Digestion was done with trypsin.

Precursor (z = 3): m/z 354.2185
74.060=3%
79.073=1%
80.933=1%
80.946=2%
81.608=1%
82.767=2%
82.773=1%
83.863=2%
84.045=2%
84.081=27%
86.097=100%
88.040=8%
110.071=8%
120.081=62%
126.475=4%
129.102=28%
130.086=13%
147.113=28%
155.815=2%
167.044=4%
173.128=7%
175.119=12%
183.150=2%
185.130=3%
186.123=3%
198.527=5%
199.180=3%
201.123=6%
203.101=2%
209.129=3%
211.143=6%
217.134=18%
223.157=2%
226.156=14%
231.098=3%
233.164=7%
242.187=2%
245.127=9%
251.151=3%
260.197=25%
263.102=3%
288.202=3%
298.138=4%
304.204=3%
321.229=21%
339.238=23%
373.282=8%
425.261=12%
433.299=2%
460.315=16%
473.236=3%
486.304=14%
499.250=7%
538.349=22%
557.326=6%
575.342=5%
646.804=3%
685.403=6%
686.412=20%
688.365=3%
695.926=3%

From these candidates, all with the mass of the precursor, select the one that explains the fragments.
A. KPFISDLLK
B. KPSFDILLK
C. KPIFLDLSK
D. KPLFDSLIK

Choice D, KPLFDSLIK.

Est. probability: 99%
Peak identities:
y1: 147.113
y1++: 74.060
y2: 260.197
y3: 373.282
y4: 460.315
y5: 575.342
b2: 226.156
b3: 339.238
b4: 486.304
b6: 688.365
y1-H2O: 129.102
y1-NH3: 130.086
y2-H2O: 242.187
y5-H2O: 557.326
b2-NH3: 209.129
b3-H2O: 321.229
internal SL-CO: 173.128
internal PL-CO: 183.150
internal SL: 201.123
internal PL: 211.143
internal FD: 263.102
internal PLFD: 473.236
K-NH3 immonium: 84.081
L/I immonium: 86.097
D immonium: 88.040
F immonium: 120.081